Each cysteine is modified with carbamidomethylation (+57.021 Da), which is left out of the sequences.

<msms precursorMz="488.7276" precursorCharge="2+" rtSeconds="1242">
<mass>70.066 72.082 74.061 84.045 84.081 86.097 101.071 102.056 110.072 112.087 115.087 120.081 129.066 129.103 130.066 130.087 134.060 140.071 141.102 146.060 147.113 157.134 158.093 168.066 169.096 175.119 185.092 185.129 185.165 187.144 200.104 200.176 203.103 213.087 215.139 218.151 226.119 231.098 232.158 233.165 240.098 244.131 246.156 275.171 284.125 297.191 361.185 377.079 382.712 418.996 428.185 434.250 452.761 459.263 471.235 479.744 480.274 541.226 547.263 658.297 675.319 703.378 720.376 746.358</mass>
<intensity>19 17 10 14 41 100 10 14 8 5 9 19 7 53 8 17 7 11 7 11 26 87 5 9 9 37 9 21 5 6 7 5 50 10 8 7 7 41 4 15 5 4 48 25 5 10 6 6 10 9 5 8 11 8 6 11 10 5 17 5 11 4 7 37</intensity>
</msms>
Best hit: TEAQWDAR (very strong)
Chemical formula: C41H61N13O15
Precursor mass error: -0.4 ppm
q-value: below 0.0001
Taxon: Frankia alni
Precursor neutral mass: 975.441 Da
Peaks accounted for: y1 175.12 | y2 246.16 | y3 361.19 | y4 547.26 | y5 675.32 | y6 746.36 | b2 231.10 | y1-NH3 158.09 | y5-NH3 658.30 | b2-H2O 213.09 | b3-H2O 284.13 | a1 74.06 | a2 203.10 | Imm-E-H2O 84.05 | Imm-Q 101.07 | Imm-E 102.06 | Imm-R-NH3 112.09

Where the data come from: The sample derives from Frankia alni ACN14a. The sample: strain: ACN14a. Proteolysis was carried out with trypsin. Source instrument: Q Exactive.